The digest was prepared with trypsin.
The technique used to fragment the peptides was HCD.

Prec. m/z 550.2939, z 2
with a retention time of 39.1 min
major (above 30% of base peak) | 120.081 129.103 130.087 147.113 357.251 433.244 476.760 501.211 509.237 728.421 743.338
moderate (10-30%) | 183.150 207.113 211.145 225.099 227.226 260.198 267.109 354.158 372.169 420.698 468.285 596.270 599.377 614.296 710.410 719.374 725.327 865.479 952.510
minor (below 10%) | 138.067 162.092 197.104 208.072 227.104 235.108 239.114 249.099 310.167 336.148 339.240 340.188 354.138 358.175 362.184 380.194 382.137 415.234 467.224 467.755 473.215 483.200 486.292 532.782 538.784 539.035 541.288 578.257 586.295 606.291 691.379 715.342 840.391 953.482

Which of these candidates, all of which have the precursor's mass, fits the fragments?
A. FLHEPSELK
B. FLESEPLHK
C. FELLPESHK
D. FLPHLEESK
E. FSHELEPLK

Answer: E

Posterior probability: 99%
Fragment assignments: [(120.081, "imm. F"), (129.103, "y1-H2O"), (130.087, "y1-NH3"), (147.113, "y1"), (183.150, "internal-PL-CO"), (197.104, "internal-SH-CO"), (207.113, "a2"), (211.145, "internal-PL"), (225.099, "internal-SH"), (227.104, "internal-EP"), (235.108, "b2"), (239.114, "internal-HE-CO"), (249.099, "internal-HE-H2O"), (260.198, "y2"), (267.109, "internal-HE"), (339.240, "y3-H2O"), (340.188, "internal-LEP"), (354.158, "b3-H2O"), (357.251, "y3"), (362.184, "internal-HEL-H2O"), (372.169, "b3"), (380.194, "internal-HEL"), (420.698, "b7++"), (433.244, "y7++"), (467.224, "internal-SHEL"), (467.755, "y8-H2O++"), (468.285, "y4-H2O"), (473.215, "a4"), (476.760, "y8++"), (483.200, "b4-H2O"), (486.292, "y4"), (501.211, "b4"), (509.237, "internal-HELE"), (541.288, "prec-H2O++"), (599.377, "y5"), (614.296, "b5"), (710.410, "y6-H2O"), (715.342, "a6"), (725.327, "b6-H2O"), (728.421, "y6"), (743.338, "b6"), (840.391, "b7"), (865.479, "y7"), (952.510, "y8"), (953.482, "b8")]